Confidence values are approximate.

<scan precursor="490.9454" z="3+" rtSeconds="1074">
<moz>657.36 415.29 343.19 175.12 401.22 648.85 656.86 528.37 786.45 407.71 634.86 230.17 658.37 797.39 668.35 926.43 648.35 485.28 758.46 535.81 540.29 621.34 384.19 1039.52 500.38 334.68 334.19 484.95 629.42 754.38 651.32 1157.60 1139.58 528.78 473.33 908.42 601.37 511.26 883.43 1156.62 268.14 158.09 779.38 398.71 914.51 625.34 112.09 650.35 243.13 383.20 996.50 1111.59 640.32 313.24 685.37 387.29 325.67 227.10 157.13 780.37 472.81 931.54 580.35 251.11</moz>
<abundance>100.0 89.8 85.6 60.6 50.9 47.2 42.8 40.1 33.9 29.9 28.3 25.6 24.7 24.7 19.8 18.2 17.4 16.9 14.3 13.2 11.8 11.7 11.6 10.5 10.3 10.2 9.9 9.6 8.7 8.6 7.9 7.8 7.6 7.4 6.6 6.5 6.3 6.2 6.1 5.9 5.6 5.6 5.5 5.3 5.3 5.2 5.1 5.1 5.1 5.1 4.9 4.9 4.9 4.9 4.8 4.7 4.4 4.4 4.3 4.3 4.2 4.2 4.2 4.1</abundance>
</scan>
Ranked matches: {"GK[+229.1629]LEEQRPER": 0.99}
Molecular formula: C59[13C]4H108N19[15N]O20 | Cleavages seen: 7 of 9 | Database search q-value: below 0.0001 | Taxon: Homo sapiens | Stretches of unproven order: G1-K2, P8-E9
Ions assigned: b2 = 415.29, y5^2 = 343.19, y1 = 175.12, y3 = 401.22, b9^2 = 648.85, b3 = 528.37, b5 = 786.45, y6^2 = 407.71, cleaved tag = 230.17, y6-17 = 797.39, y5-17 = 668.35, y7-17 = 926.43, prec-18^3+i = 485.28, a5 = 758.46, b7^2 = 535.81, y4-17 = 540.29, y3-17 = 384.19, y8-17 = 1039.52, a3 = 500.38, y5-17^2 = 334.68, y5-18^2 = 334.19, prec-18^3 = 484.95, y8^2 = 528.78, int(EQRP) = 511.26, y1-17 = 158.09, y6-18^2 = 398.71, b6 = 914.51, imm. R-17 = 112.09, int(LE) = 243.13, y3-18 = 383.20, y5 = 685.37, a2 = 387.29, int(PE) = 227.10

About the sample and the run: The biological material was derived from Homo sapiens. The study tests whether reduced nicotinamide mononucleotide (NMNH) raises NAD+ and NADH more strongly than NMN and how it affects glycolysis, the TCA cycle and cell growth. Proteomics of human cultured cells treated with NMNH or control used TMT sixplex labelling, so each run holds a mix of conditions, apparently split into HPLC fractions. The enzyme used for digestion was trypsin. Tandem mass spectra were obtained on Orbitrap Fusion Lumos by means of HCD fragmentation.